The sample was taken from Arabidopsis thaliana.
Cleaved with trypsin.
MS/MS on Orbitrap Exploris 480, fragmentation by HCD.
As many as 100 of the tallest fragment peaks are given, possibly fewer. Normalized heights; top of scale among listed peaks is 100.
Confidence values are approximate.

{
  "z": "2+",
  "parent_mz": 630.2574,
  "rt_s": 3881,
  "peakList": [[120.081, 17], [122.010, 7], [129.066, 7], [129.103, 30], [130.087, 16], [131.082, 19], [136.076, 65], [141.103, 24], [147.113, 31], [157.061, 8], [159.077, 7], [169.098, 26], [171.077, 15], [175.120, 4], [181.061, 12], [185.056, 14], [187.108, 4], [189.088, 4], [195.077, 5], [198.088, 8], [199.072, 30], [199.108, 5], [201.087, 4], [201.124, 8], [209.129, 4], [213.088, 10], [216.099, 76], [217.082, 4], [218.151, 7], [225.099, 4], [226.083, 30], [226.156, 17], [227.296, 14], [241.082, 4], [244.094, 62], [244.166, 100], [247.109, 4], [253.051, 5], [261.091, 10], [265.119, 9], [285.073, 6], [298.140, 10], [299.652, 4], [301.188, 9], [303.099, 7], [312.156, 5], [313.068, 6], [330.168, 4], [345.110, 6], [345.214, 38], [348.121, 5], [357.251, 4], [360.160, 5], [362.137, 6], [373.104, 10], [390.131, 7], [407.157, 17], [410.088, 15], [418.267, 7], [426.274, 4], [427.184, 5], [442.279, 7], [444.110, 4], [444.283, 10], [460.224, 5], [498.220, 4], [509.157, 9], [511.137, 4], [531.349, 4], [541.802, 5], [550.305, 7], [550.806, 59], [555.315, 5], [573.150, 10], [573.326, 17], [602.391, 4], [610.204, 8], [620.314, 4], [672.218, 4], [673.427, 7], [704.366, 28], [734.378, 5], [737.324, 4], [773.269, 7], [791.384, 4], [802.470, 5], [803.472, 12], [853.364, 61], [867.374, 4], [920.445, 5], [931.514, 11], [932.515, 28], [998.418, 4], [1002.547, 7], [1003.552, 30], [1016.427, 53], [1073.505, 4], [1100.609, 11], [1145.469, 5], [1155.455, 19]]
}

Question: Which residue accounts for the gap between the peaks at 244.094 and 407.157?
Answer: Taking the difference yields 163.063, in agreement with tyrosine (Y), residue mass 163.063.

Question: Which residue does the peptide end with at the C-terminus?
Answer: Residue: lysine (K).

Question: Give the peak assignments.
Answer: 147.11 y1+ | 244.17 y2+ | 345.21 y3+ | 444.28 y4+ | 573.33 y5+ | 704.37 y6+ | 853.36 y7+ | 427.18 y7++ | 1016.43 y8+ | 1145.47 y9+ | 244.09 b2+ | 407.16 b3+ | 129.10 y1-H2O+ | 130.09 y1-NH3+ | 226.16 y2-H2O+ | 426.27 y4-H2O+ | 555.32 y5-H2O+ | 998.42 y8-H2O+ | 226.08 b2-H2O+ | 390.13 b3-NH3+ | 216.10 a2+ | 199.11 int(TP) | 201.12 int(VT) | 261.09 int(ME) | 285.07 int(YC[Methylthio]-CO) | 312.16 int(EVT-H2O) | 313.07 int(YC[Methylthio]) | 330.17 int(EVT) | 360.16 int(MEV) | 410.09 int(C[Methylthio]ME) | 444.11 int(YC[Methylthio]M) | 509.16 int(C[Methylthio]MEV) | 573.15 int(EYC[Methylthio]M) | 136.08 immonium Y

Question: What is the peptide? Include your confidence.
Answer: NEYC[Methylthio]MEVTPK - very strong, 99%

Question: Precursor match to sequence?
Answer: Theoretical m/z 630.2589; mass error -2.4 ppm.

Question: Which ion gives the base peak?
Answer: The signal at m/z 244.166 corresponds to y2+, namely the last 2 residues (PK), charge 1+.

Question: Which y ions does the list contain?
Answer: y1, y2, y3, y4, y5, y6, y7, y8 and y9.

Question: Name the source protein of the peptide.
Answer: UTP--glucose-1-phosphate uridylyltransferase 1 (UGP1, P57751), residues 242 to 251; it is shared, with other genes numbering 4.